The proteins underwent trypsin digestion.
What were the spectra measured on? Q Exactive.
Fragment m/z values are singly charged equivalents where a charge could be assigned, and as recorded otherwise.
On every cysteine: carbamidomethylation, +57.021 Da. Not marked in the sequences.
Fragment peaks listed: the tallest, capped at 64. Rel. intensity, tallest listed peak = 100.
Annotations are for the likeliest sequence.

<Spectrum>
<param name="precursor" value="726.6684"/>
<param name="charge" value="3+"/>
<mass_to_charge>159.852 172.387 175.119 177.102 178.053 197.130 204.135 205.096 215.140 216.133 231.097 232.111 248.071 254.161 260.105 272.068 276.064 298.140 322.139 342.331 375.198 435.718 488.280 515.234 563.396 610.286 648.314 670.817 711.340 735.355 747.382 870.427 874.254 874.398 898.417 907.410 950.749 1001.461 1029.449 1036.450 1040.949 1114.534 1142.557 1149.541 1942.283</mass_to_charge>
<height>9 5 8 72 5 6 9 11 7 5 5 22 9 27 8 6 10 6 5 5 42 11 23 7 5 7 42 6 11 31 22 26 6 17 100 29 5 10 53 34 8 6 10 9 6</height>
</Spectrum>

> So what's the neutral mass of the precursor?
The neutral mass is 2176.983 Da, from (m/z − 1.00728) × 3.

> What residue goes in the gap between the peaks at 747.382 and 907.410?
It works out to 160.028, which fits cysteine (C) with carbamidomethylation (residue mass 160.031).

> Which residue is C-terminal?
Residue: lysine (K).

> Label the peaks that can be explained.
y2 = 204.135, y4 = 375.198, y5 = 488.280, y6 = 648.314, y7 = 747.382, y8 = 907.410, y9 = 1036.450, y10 = 1149.541, b2 = 254.161, b7 = 735.355, b8 = 898.417, b9 = 1029.449, b9²⁺ = 515.234, b10 = 1142.557, a8 = 870.427, a9 = 1001.461, int. ET = 231.097, int. CV-CO = 232.111, int. CV = 260.105

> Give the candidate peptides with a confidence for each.
RPHETGGYMLECVCLGNGK, probability 99%

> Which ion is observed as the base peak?
The peak at m/z 898.417 is b8: the first 8 residues (RPHETGGY), charge 1+.